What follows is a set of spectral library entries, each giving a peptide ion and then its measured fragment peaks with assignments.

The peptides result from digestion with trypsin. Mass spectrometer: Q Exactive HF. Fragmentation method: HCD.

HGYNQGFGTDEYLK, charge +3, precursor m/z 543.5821
120.08 100 imm F
129.10 18 y1-H2O
130.09 6 y1-NH3
136.08 21 imm Y
147.11 14 y1
157.13 3
166.09 4
177.10 8
191.12 3
195.09 10 b2
226.08 5
228.67 5
236.60 12 b4(2+)
245.08 5 internal DE
245.11 9
251.10 42
256.09 3
260.20 9 y2
275.21 3
278.12 6
279.10 9
284.12 3
286.63 5
292.12 7 b5-NH3(2+)
298.12 9
300.63 13 b5(2+)
320.63 4 b6-NH3(2+)
329.14 7 b6(2+)
329.64 3
340.14 5 b3-H2O
358.15 19 b3
403.15 5 internal GTDE
404.20 3 y7-H2O(2+)
408.14 5 internal DEY
423.26 8 y3
472.19 26 b4
489.22 23
520.20 3
526.79 14
534.29 3 y4-H2O
538.21 4
548.20 4
552.30 8 y4
566.21 3
600.25 5 b5
612.25 4
618.86 6
640.25 17 b6-NH3
657.27 34 b6
661.29 3
667.33 10 y5
675.40 9
679.31 4
693.37 4
738.37 3
768.38 5 y6
807.38 8 y7-H2O
821.42 7
825.40 35 y7
844.49 4
915.53 6
972.46 9 y8
1029.49 4 y9
1052.58 4
Confidence: 0.99

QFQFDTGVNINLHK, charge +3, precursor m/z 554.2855
120.08 100 imm F
129.10 38 y1-H2O
130.09 11 y1-NH3
136.08 20
147.11 24 y1
159.08 6 internal TG
159.09 11
175.12 9
185.16 10
186.09 6
189.09 7
200.14 13 internal NI-CO
201.12 7
213.16 7
214.12 7 internal VN
228.13 13 internal NI
228.67 11
228.70 9
230.13 9
231.11 79
235.11 7 internal FD-CO
242.15 6
247.07 8
248.14 25 a2
256.09 9
258.12 12 b2-H2O
259.11 26 b2-NH3
263.10 9 internal FD
266.16 13 y2-H2O
276.13 19 b2
284.17 33 y2
366.16 6
369.72 8 y6(2+)
374.14 7
386.18 13 b3-H2O
387.16 27 b3-NH3
397.26 10 y3
404.19 8 b3
441.25 8
447.76 8 y8(2+)
498.29 14 y9(2+)
511.30 39 y4
514.19 8
533.25 6 b4-H2O
547.29 10 y10-NH3(2+)
556.30 6
592.32 8
624.38 17 y5
648.28 15 b5-H2O
678.34 9
684.85 6 y12-NH3(2+)
685.34 7
720.41 8
721.40 21 y6-NH3
738.42 60 y6
749.39 12
781.41 7
791.40 6
806.34 26 b7-H2O
837.50 8 y7
862.47 8
894.51 32 y8
995.55 9 y9
1110.60 8 y10
Confidence: 0.99